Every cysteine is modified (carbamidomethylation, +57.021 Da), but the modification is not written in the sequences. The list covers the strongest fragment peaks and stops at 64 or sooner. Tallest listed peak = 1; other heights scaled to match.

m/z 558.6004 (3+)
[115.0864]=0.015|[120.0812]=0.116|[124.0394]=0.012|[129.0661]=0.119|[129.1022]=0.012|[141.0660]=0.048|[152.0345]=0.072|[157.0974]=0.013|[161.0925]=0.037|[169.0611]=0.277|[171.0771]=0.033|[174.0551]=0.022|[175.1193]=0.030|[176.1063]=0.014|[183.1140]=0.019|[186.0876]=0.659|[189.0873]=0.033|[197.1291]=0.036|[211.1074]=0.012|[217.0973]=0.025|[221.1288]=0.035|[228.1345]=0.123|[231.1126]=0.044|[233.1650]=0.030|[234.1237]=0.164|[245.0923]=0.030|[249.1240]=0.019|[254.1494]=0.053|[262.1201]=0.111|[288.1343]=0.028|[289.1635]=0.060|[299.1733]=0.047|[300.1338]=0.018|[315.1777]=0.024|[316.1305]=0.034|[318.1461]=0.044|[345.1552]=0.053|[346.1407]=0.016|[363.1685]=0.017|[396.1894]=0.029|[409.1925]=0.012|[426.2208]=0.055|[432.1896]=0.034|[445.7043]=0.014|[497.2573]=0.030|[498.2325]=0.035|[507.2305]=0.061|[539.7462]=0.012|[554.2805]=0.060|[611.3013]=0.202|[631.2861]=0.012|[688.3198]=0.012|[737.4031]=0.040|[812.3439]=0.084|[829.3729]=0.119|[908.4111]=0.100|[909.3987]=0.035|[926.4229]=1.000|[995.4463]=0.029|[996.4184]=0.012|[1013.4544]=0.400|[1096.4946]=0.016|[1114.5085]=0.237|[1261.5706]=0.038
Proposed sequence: GQINFTSPW(diox)GGAHNR
Probability correct: 0.90
Modified residues: dioxidation on W9; Calculated mass: 1672.7706 Da; Explained intensity: 86%; Observed mass: 1672.779 Da; Order taken from the database: G1-Q2
Peak annotations: y(8) at 926.42, b(2) at 186.09, y(9) at 1013.45, b(2)-NH3 at 169.06, y(10) at 1114.51, y(6) at 611.30, int. NF-CO at 234.12, int. IN at 228.13, y(7) at 829.37, int. GA at 129.07, immonium F at 120.08, int. NF at 262.12, y(7)-NH3 at 812.34, y(9)²⁺ at 507.23, y(5) at 554.28, y(2) at 289.16, y(3) at 426.22, int. NFT-H2O at 345.16, b(3) at 299.17, int. FT-H2O at 231.11, y(11) at 1261.57, int. TS-CO at 161.09, int. FT-CO at 221.13, y(8)-NH3 at 909.40, y(9)-H2O²⁺ at 498.23, int. PW(diox) at 316.13, int. TS-H2O at 171.08, int. TS at 189.09, y(4) at 497.26, y(1) at 175.12, b(4)-NH3 at 396.19, y(9)-H2O at 995.45, int. PW(diox)-CO at 288.13, int. FT at 249.12, int. NFT at 363.17, y(10)-H2O at 1096.49, y(12)²⁺ at 688.32, y(3)-NH3 at 409.19, y(9)-NH3 at 996.42, y(11)²⁺ at 631.29

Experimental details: This sample is of Sordaria macrospora origin. enzyme=trypsin.